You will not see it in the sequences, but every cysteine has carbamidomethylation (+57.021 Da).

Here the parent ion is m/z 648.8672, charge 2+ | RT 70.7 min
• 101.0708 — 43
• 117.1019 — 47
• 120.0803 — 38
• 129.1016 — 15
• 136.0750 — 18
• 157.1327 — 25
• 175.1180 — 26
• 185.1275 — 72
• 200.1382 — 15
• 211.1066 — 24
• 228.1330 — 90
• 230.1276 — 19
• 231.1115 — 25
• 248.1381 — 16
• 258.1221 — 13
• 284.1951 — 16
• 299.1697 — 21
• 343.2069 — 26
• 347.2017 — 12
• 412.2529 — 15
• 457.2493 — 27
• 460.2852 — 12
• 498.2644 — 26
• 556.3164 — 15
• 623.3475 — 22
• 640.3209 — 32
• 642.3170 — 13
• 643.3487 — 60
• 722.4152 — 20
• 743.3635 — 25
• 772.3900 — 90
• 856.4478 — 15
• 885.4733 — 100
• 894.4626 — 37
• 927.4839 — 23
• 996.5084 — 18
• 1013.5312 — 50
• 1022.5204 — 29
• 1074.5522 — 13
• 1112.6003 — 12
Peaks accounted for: 175.1180 (y1 +R), 343.2069 (y3 +PA), 457.2493 (y4 +N), 556.3164 (y5 +V), 643.3487 (y6 +S), 772.3900 (y7 +E), 885.4733 (y8 +L), 1013.5312 (y9 +Q), 1112.6003 (y10 +V), 185.1275 (b2 +LA), 284.1951 (b3 +V), 412.2529 (b4 +Q), 996.5084 (y9-NH3), 498.2644 (y9-H2O(2+)), 157.1327 (a2), 200.1382 (VQ-CO internal), 228.1330 (VQ internal), 299.1697 (AVQ internal), 101.0708 (imm Q)
Leading candidate: LAVQLESVNPAR
Confidence: firm
Molecular formula: C56H97N17O18; Calculated mass: 1295.7197 Da; Mass error: +0.1 ppm; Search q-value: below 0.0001; Source protein: protein-serine/threonine phosphatase (SSH3, A0A671WYH6); Residues: 91-102; Taxon: Sparus aurata; Residues whose order the peaks leave open: L1-A2, P10-A11
Further peaks fit a co-eluting peptide: QFQGDVYLTAR, 2+, precursor 649.34. Ions: 347.2017 (y3), 460.2852 (y4), 623.3475 (y5), 722.4152 (y6), 894.4626 (y8), 1022.5204 (y9)

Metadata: The sample material stems from Sparus aurata. Sample details: material: skin mucus; treatment: hypoxia. Digestion: trypsin. MS/MS acquired on Q Exactive.